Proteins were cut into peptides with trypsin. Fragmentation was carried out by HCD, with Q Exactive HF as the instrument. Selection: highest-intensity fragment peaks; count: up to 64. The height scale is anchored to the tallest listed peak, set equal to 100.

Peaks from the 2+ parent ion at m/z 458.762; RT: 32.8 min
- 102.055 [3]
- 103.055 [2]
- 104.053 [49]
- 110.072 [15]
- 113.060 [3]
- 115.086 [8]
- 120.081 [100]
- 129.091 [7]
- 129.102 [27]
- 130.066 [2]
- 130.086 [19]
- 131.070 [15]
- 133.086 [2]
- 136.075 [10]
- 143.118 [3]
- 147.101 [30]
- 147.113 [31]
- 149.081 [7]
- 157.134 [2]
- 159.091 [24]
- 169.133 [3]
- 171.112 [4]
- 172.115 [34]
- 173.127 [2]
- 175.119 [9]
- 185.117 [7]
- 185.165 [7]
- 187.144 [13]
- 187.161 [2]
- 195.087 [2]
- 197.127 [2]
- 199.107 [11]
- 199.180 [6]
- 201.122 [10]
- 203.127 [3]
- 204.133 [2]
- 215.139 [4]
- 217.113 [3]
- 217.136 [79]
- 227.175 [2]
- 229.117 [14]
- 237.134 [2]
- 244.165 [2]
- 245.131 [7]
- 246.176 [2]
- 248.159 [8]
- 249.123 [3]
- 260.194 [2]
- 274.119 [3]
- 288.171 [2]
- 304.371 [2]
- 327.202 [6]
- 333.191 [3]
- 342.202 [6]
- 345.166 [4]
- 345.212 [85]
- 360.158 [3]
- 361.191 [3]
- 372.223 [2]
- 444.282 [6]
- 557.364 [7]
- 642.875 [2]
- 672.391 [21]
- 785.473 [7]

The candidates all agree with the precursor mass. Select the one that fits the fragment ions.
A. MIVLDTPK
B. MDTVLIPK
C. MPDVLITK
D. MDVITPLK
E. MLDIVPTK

Option: E; peptide: MLDIVPTK. Matched b and y ions by option: 6 for A, 3 for B, 3 for C, 3 for D and 9 for E.

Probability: 99%
What each peak is:
- y3, 345.21
- a2, 217.14
- M immonium, 104.05
- y1, 147.11
- y1-H2O, 129.10
- y6, 672.39
- y1-NH3, 130.09
- internal-LD, 229.12
- internal-PT, 199.11
- internal-LD-CO, 201.12
- y2, 248.16
- y7, 785.47
- y5, 557.36
- b2, 245.13
- internal-LDI, 342.20
- y3-H2O, 327.20
- y4, 444.28
- internal-PT-CO, 171.11
- internal-VP-CO, 169.13
- b3, 360.16
- internal-VP, 197.13